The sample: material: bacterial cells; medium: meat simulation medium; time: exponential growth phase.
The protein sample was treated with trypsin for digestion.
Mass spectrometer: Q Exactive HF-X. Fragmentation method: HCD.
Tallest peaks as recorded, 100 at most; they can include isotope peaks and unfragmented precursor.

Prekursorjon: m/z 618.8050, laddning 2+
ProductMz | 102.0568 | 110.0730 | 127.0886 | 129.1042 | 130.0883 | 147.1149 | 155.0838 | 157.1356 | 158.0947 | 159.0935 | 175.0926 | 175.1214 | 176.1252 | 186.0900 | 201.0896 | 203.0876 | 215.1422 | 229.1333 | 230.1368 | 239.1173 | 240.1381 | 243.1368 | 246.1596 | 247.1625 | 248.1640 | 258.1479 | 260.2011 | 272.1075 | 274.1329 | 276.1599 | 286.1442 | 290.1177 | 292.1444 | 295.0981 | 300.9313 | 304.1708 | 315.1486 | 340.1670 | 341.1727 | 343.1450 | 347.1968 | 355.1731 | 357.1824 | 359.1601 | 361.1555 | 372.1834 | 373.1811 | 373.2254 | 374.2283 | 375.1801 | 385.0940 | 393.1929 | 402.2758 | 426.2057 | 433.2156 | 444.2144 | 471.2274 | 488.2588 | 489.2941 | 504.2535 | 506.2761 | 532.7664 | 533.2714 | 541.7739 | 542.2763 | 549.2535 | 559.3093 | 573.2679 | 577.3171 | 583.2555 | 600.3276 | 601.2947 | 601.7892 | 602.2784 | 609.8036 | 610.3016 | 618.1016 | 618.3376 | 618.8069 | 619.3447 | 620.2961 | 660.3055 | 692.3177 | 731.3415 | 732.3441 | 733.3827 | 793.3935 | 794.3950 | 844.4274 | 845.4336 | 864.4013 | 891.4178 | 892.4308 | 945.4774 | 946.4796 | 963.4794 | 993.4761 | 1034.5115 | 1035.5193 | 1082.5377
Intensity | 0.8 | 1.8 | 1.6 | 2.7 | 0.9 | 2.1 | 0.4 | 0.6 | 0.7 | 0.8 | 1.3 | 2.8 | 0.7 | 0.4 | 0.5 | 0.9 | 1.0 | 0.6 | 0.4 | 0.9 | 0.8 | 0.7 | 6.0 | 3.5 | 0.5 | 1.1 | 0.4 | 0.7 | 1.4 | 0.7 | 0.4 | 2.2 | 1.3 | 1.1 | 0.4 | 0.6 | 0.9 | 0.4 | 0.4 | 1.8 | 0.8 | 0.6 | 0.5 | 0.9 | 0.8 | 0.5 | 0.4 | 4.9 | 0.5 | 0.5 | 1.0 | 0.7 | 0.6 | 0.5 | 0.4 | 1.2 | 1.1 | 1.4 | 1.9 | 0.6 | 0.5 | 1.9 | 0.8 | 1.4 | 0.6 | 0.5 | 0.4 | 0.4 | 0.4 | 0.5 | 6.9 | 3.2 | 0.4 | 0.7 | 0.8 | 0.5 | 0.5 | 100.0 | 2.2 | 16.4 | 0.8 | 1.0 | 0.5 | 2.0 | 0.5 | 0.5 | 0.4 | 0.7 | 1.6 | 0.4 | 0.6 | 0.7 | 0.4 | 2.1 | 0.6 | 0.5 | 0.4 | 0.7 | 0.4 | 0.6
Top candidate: GPHTLAGDDPTR 0.90
PTMs: none | Backbone bonds with an ion: 8 of 11 | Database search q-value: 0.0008 | From protein: Pyruvate dehydrogenase E1 component subunit alpha (pdhA, A0A1D2LH44) | Position in protein: 272-283 | Species: Brochothrix thermosphacta | Specificity: one end was not made by the enzyme
Peaks accounted for:
* 175.1214 = y(1)
* 373.2254 = y(3)
* 488.2588 = y(4)
* 660.3055 = y(6)
* 731.3415 = y(7)
* 844.4274 = y(8)
* 945.4774 = y(9)
* 1082.5377 = y(10)
* 541.7739 = y(10)^2
* 155.0838 = b(2)
* 292.1444 = b(3)
* 393.1929 = b(4)
* 506.2761 = b(5)
* 577.3171 = b(6)
* 864.4013 = b(9)
* 158.0947 = y(1)-NH3
* 471.2274 = y(4)-NH3
* 532.7664 = y(10)-H2O^2
* 274.1329 = b(3)-H2O
* 375.1801 = b(4)-H2O
* 559.3093 = b(6)-H2O
* 127.0886 = a(2)
* 609.8036 = precursor-H2O^2
* 618.8069 = precursor^2
* 357.1824 = int(LAGD)
* 110.0730 = immonium H
* 176.1252 = y(1) isotope
* 374.2283 = y(3) isotope
* 533.2714 = y(10)-H2O^2 isotope
* 542.2763 = y(10)^2 isotope
* 610.3016 = precursor-H2O^2 isotope
* 732.3441 = y(7) isotope
* 845.4336 = y(8) isotope
* 946.4796 = y(9) isotope